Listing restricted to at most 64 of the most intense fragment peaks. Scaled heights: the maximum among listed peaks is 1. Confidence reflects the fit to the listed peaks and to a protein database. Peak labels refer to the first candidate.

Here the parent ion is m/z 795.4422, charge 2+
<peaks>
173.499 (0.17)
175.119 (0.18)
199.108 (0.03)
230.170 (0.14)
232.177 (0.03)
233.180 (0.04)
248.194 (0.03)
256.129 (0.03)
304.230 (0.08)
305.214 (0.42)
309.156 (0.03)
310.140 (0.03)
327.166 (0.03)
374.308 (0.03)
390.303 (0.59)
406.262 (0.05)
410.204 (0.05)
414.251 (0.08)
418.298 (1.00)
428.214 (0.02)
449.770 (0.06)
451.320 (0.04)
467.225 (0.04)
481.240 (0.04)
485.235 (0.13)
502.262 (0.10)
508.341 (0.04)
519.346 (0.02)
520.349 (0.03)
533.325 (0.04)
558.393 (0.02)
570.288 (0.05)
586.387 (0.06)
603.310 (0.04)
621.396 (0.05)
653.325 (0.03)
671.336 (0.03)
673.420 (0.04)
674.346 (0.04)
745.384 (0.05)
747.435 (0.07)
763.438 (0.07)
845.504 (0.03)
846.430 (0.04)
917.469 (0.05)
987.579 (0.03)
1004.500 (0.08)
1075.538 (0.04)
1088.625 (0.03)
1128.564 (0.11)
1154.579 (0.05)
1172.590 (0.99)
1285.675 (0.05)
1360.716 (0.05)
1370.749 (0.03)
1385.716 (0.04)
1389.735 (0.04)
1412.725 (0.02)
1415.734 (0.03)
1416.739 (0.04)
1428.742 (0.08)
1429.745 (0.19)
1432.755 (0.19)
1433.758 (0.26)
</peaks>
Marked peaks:
* 175.12 = y1
* 199.11 = int. TP
* 256.13 = int. PAS
* 305.21 = tag ion
* 327.17 = int. PASA
* 390.30 = a1
* 418.30 = b1
* 428.21 = int. PASAT
* 485.24 = y4-NH3
* 502.26 = y4
* 558.39 = a3
* 586.39 = b3
* 603.31 = y5
* 673.42 = b4
* 674.35 = y6
* 745.38 = y7
* 845.50 = b6
* 846.43 = y8
* 917.47 = y9
* 987.58 = b8
* 1004.50 = y10
* 1075.54 = y11
* 1088.63 = b9
* 1154.58 = y12-H2O
* 1172.59 = y12
Potential peptides:
1) [TMTpro]-LPASATAATPTER | 0.99
Modified residues: a TMTpro tag on the N-terminus | Calculated mass: 1588.8745 Da | Share of listed intensity explained: 63% | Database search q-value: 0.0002 | Protein: Zinc finger protein 771 (Zfp771, F1M1R7) | Residues: 339-351 | Organism: Rattus norvegicus | Observed mass: 1588.870 Da

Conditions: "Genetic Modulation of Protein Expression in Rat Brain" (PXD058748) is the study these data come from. Biological source: Rattus norvegicus. Recorded for this sample: material: whole brain. Digest: trypsin. Instrument = Orbitrap Fusion; fragmentation = HCD.